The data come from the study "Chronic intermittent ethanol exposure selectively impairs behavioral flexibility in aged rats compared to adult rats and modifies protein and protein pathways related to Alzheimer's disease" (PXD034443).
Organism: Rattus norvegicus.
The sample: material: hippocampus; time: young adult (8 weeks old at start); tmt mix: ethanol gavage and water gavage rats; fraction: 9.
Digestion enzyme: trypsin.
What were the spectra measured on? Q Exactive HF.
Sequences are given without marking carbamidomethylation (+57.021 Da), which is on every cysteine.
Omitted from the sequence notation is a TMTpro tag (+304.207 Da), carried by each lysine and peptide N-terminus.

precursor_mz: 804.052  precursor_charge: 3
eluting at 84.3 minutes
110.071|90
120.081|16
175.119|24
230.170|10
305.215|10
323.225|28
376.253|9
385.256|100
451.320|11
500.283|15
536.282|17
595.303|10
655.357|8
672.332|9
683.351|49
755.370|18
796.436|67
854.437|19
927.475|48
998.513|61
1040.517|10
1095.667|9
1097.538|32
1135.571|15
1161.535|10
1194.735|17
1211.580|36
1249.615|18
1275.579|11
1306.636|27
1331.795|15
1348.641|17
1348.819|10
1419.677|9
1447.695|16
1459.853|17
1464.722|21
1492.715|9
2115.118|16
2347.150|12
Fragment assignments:
* 110.07 = H immonium
* 120.08 = F immonium
* 175.12 = y1
* 305.22 = cleaved tag
* 376.25 = b1
* 385.26 = y3
* 500.28 = y4
* 536.28 = b2
* 655.36 = a3
* 672.33 = y6
* 683.35 = b3
* 755.37 = y7-CH4SO
* 796.44 = b4
* 854.44 = y8-CH4SO
* 927.48 = b5
* 998.51 = b6
* 1040.52 = y9-CH4SO
* 1097.54 = y10-CH4SO
* 1135.57 = b7
* 1161.54 = y10
* 1211.58 = y11-CH4SO
* 1249.62 = b8
* 1275.58 = y11
* 1306.64 = b9
* 1348.64 = y12-CH4SO
* 1419.68 = y13-CH4SO
* 1464.72 = a10
* 1492.72 = b10
Hits:
1) ACFLMAHNGWVM[+15.9949]GDDPLR (prob. 0.99)
PTMs: oxidation on M12 | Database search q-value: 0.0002 | Organism: Rattus norvegicus | Measured neutral mass: 2409.134 Da